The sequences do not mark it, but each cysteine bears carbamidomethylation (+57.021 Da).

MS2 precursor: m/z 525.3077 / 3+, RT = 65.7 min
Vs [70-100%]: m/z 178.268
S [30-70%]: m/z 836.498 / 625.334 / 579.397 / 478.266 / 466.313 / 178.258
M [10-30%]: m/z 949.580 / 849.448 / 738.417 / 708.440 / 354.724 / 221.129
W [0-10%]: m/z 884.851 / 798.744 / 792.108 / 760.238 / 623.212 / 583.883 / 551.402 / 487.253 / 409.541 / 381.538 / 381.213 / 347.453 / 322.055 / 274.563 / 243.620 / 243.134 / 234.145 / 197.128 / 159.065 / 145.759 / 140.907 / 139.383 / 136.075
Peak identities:
m/z 197.128: internal PV
m/z 234.145: y(2)+
m/z 243.134: internal IE
m/z 354.724: b(6)++
m/z 381.213: y(3)+
m/z 466.313: b(4)+
m/z 478.266: y(4)+
m/z 551.402: a(5)+
m/z 579.397: b(5)+
m/z 625.334: y(5)+
m/z 708.440: b(6)+
m/z 738.417: y(6)+
m/z 836.498: b(7)+
m/z 849.448: y(7)-NH3+
m/z 949.580: b(8)+
Matches:
#1 IRPVIEQIFPFSK, confident, 99%
Modifications: none | Chemical formula: C76H120N18O18 | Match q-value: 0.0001 | Neutral mass: 1572.901 Da

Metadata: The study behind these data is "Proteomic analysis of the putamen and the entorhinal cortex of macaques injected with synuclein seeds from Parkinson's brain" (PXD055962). Experimental condition: organism: Papio (baboon). Digested with trypsin. Acquisition: HCD on Orbitrap Fusion Lumos.